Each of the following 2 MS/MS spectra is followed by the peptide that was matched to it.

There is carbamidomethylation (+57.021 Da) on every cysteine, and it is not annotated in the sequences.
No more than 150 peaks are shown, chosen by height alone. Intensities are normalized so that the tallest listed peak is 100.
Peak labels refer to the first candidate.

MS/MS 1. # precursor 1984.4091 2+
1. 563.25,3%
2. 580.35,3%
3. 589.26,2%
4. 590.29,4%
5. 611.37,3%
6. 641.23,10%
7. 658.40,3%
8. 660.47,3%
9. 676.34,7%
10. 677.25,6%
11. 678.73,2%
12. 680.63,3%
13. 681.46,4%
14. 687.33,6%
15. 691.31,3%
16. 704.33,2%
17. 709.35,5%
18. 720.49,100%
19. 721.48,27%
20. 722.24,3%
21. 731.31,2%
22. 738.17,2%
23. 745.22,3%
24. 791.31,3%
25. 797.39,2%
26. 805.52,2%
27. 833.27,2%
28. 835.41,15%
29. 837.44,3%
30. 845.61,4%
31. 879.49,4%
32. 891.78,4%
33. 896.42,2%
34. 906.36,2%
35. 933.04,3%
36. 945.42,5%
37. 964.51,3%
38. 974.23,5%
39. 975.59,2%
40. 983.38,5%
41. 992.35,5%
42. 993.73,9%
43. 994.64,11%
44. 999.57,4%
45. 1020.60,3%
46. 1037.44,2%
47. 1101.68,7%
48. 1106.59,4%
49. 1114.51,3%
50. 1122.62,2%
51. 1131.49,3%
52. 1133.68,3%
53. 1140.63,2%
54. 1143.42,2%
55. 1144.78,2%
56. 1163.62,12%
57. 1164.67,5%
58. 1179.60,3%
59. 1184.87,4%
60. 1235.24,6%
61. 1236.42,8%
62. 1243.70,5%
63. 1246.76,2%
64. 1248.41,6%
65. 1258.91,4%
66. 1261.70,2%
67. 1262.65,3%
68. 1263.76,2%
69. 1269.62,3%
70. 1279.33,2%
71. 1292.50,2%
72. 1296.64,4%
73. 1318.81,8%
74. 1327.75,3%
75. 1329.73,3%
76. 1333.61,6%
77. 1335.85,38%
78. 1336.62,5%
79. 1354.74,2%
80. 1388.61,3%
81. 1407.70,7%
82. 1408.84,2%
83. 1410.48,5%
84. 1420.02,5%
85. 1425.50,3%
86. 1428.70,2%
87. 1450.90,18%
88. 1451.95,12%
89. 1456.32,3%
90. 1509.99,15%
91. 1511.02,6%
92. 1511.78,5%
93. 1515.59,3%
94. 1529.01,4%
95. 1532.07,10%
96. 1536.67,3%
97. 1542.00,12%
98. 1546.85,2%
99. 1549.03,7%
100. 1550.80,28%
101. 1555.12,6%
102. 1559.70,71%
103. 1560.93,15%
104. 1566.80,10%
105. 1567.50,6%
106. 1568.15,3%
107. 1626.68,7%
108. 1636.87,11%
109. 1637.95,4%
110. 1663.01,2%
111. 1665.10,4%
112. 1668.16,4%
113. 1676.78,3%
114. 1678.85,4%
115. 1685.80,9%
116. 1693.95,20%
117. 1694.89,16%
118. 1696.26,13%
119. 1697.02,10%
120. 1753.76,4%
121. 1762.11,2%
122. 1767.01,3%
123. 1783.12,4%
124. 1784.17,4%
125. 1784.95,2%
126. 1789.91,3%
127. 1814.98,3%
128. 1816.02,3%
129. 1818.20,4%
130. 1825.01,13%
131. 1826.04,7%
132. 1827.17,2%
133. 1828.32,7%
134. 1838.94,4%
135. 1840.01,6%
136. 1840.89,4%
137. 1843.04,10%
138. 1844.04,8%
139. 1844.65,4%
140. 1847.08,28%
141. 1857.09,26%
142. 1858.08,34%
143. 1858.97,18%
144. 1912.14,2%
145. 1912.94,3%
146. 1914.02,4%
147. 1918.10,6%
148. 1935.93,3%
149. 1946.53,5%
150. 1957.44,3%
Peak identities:
m/z 720.49: y6
m/z 835.41: y7 +D
m/z 993.73: y9 +SA
m/z 1106.59: y10 +L
m/z 1163.62: y11 +G
m/z 1335.85: y13 +TA
m/z 1450.90: y14 +D
m/z 1636.87: y15 +W
m/z 1693.95: y16 +G
m/z 1857.09: y17 +Y
m/z 1559.70: y29^2
m/z 1509.99: b14
m/z 1566.80: b15 +G
m/z 1843.04: b17 +EF
m/z 975.59: y9-H2O
m/z 1318.81: y13-NH3
m/z 1840.01: y17-NH3
m/z 1549.03: b15-H2O
m/z 1825.01: b17-H2O
m/z 1814.98: a17
m/z 1696.26: y32^2 or b16
m/z 721.48: y6 iso1
m/z 1164.67: y11 iso1
m/z 1451.95: y14 iso1
m/z 1637.95: y15 iso1
m/z 1694.89: y16 iso1
m/z 1826.04: b17-H2O iso1
m/z 1840.89: y17-NH3 iso1
m/z 1844.04: b17 iso1
m/z 1858.08: y17 iso1
Likeliest peptide: YLGPFSGEPPSYLTGEFPGDYGWDTAGLSADPETFAR [0.99]
Mass error: +3.4 ppm
Explained intensity: 49%
Bond coverage: 14 of 36
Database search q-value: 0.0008
Measured neutral mass: 3966.804 Da
Residues the ladder does not order: Y1-E8, P9-T14, E16-F17, P18-D20, T25-A26, S29-A30, P32-R37

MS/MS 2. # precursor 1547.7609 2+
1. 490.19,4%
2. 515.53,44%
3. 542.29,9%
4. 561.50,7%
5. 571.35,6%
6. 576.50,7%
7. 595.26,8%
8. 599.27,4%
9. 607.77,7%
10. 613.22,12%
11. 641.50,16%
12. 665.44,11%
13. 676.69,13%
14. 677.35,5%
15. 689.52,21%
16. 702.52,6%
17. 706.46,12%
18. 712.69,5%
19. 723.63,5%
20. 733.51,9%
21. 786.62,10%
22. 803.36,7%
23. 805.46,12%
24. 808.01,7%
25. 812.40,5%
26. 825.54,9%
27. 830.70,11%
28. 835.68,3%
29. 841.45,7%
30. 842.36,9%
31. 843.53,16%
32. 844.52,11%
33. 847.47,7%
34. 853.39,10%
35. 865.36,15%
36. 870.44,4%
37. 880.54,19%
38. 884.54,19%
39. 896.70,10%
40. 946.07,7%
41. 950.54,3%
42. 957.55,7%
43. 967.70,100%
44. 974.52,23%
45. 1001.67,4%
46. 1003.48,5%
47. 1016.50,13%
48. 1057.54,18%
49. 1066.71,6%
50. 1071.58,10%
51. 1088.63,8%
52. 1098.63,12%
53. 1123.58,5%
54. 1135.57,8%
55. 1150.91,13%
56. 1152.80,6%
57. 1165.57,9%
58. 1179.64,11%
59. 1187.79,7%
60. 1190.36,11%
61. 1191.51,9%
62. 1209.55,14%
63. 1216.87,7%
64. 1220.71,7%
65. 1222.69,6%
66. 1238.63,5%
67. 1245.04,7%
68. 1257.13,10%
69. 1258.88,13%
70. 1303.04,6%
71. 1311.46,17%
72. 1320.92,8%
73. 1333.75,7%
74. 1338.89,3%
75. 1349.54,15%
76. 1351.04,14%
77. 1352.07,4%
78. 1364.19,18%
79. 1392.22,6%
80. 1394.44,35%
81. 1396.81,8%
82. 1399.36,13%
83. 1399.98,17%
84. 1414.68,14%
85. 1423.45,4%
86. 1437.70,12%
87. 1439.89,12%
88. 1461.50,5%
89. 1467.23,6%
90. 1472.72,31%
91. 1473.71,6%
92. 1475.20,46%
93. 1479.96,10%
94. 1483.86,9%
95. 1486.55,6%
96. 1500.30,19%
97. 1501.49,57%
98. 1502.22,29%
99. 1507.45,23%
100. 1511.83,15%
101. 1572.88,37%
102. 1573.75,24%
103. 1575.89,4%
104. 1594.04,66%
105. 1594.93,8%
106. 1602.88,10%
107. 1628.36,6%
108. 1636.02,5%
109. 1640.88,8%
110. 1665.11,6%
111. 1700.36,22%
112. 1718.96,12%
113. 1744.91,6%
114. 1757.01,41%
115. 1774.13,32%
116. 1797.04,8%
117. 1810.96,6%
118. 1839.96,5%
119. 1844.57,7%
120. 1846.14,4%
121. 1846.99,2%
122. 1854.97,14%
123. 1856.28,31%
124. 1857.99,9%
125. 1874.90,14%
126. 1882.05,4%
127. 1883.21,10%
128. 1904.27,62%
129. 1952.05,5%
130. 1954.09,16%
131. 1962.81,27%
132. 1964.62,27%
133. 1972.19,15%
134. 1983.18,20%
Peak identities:
m/z 515.53: y5
m/z 880.54: y8 +YSD
m/z 967.70: y9 +S
m/z 1066.71: y10 +V
m/z 1123.58: y11 +G
m/z 1351.04: y13 +LN
m/z 1479.96: y14 +E
m/z 1594.04: y16 +GG
m/z 1757.01: y17 +Y
m/z 1904.27: y18 +F
m/z 1245.04: y24^2
m/z 706.46: b6
m/z 1338.89: b12
m/z 1744.91: b16
m/z 1857.99: b17 +L
m/z 1972.19: b18 +N
m/z 950.54: y9-NH3
m/z 1220.71: y12-NH3
m/z 1575.89: y16-H2O
m/z 689.52: b6-NH3
m/z 1320.92: b12-H2O
m/z 1483.86: b13-H2O
m/z 1839.96: b17-H2O
m/z 1954.09: b18-H2O
m/z 1352.07: y13 iso1
m/z 1594.93: y16 iso1
Likeliest peptide: YSVEQVGVTVEFYGGELNGVSYSDPATVK [0.90]
Mass error: +8.2 ppm
Explained intensity: 28%
Bond coverage: 13 of 28
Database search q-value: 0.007
Taxon: Arabidopsis thaliana
Measured neutral mass: 3093.507 Da
Residues the ladder does not order: Y1-Q5, G7-E11, Y22-D24, P25-K29

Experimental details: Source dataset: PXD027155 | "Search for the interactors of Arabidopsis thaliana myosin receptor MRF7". The specimen is from Arabidopsis thaliana. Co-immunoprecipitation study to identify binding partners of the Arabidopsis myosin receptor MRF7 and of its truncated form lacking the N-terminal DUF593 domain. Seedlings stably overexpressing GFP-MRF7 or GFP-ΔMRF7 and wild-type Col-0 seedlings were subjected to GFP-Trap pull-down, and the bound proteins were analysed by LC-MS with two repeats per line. Sample conditions: strain: Col-0; material: whole seedlings; genotype: wild type; treatment: GFP-Trap pull-down; time: 2 weeks; medium: half-strength MS agar; extract: GFP-Trap co-immunoprecipitate, in-gel trypsin digest. The sample was digested using trypsin. Measured on LTQ Orbitrap Velos (CID). MS2 resolution: low (0.5 m/z tolerance).